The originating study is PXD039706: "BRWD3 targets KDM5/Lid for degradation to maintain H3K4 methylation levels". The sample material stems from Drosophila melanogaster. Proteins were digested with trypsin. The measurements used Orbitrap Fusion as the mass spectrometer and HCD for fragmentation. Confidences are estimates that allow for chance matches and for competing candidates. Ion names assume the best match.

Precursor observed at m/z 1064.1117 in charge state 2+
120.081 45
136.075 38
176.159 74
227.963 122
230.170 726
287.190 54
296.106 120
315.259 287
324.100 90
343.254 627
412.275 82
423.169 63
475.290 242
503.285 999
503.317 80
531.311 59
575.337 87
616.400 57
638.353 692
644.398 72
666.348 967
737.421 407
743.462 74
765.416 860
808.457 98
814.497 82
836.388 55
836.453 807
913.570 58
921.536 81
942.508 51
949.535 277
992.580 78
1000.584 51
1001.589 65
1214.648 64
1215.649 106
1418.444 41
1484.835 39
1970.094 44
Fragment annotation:
* 1214.65 = y_10
* 287.19 = b_1 +[TMT6plex]-G
* 531.31 = b_3 +PF
* 644.40 = b_4 +L
* 743.46 = b_5 +V
* 814.50 = b_6 +A
* 913.57 = b_7 +V
* 503.32 = a_3
* 616.40 = a_4
* 120.08 = immonium F
* 230.17 = cleaved tag
Candidates, best first:
- [TMT6plex]-GPFLVAVPLSTLVNWER	high
PTMs: a TMT 6/10/11-plex tag on the N-terminus; Calculated monoisotopic mass: 2126.2091 Da; Error: -0.1 ppm; Intensity explained: 15%; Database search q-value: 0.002; Observed mass: 2126.209 Da; Order not fixed by the main ion series: P2-F3, P8-R17